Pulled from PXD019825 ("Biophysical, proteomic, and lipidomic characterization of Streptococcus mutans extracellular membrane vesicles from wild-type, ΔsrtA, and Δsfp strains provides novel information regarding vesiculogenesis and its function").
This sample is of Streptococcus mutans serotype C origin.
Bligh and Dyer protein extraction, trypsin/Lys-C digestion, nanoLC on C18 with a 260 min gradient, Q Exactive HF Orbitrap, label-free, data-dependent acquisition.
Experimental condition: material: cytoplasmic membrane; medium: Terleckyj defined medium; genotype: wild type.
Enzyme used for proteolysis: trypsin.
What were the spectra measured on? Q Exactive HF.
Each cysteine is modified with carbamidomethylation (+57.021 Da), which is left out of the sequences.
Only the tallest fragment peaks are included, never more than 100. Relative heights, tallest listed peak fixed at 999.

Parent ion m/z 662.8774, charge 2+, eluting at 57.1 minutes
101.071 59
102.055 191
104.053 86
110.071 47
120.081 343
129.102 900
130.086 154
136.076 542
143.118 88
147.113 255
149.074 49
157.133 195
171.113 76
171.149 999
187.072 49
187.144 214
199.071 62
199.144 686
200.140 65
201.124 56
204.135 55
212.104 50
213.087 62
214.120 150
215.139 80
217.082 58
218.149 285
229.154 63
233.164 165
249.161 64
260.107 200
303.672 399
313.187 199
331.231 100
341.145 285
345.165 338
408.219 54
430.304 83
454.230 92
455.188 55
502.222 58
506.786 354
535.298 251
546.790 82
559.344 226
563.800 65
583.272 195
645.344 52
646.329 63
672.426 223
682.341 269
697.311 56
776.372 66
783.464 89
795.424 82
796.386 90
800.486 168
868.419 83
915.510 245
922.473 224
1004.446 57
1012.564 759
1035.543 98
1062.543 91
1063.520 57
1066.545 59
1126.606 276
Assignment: VVNPDQIEVIAK
Estimated confidence: very high
Modifications: none
Theoretical neutral mass: 1323.7398 Da
Error: +0.3 ppm
Share of listed intensity explained: 61%
Backbone bonds with an ion: 10 of 11
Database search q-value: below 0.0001
Measured neutral mass: 1323.740 Da
Residues whose order the peaks leave open: none
Peak annotations: 101.071 [immonium Q] | 102.055 [immonium E] | 129.102 [y1-H2O] | 130.086 [y1-NH3] | 147.113 [y1] | 171.149 [a2] | 199.144 [b2] | 200.140 [y2-H2O] | 201.124 [y2-NH3] | 212.104 [int(NP)] | 213.087 [int(PD)] | 214.120 [int(VN)] | 218.149 [y2] | 313.187 [b3] | 331.231 [y3] | 341.145 [int(PDQ)] | 430.304 [y4] | 454.230 [int(PDQI)] | 455.188 [int(NPDQ)] | 506.786 [y9++] | 559.344 [y5] | 583.272 [int(PDQIE)] | 672.426 [y6] | 682.341 [int(PDQIEV)] | 783.464 [y7-NH3] | 800.486 [y7] | 915.510 [y8] | 1012.564 [y9] | 1126.606 [y10]